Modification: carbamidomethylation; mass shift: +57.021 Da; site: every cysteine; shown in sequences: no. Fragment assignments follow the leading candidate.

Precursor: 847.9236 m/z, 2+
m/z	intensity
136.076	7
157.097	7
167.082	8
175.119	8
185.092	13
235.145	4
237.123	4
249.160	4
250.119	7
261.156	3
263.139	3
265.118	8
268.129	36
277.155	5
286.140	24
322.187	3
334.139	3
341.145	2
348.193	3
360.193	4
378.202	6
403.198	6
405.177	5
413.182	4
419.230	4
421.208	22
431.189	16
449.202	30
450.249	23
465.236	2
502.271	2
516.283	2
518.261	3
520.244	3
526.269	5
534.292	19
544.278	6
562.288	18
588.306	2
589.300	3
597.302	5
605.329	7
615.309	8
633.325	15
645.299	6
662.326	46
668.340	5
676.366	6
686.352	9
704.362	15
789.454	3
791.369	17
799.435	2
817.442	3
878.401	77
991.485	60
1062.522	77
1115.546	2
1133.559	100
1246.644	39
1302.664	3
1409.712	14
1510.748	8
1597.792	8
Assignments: 175.119 is y1; 322.187 is y2; 450.249 is y3; 662.326 is y5; 791.369 is y6; 878.401 is y7; 991.485 is y8; 1062.522 is y9; 1133.559 is y10; 1246.644 is y11; 1409.712 is y12; 1510.748 is y13; 1597.792 is y14; 185.092 is b2; 286.140 is b3; 449.202 is b4; 562.288 is b5; 633.325 is b6; 704.362 is b7; 817.442 is b8; 645.299 is y5-NH3; 1115.546 is y10-H2O; 167.082 is b2-H2O; 268.129 is b3-H2O; 431.189 is b4-H2O; 544.278 is b5-H2O; 615.309 is b6-H2O; 686.352 is b7-H2O; 799.435 is b8-H2O; 157.097 is a2; 421.208 is a4; 534.292 is a5; 605.329 is a6; 676.366 is a7; 789.454 is a8; 237.123 is int. TY-CO; 249.160 is int. YL-CO; 265.118 is int. TY; 277.155 is int. YL; 341.145 is int. PDQ; 348.193 is int. YLA; 360.193 is int. TYL-H2O; 378.202 is int. TYL; 419.230 is int. YLAA; 465.236 is int. STYL; 136.076 is immonium Y
Ranked matches:
1. PSTYLAALSEPDQFR, probability 99%
Chemical formula: C76H115N19O25
Monoisotopic mass: 1693.8312 Da
Mass error: +0.9 ppm
Bonds covered: 13 of 14
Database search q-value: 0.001
Organism: Photorhabdus laumondii
Precursor neutral mass: 1693.833 Da
Order taken from the database: P11-D12

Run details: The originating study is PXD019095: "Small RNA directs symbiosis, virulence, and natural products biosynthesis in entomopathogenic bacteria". Material from Photorhabdus laumondii was analysed. The proteins had been digested by trypsin. Instrument = Q Exactive.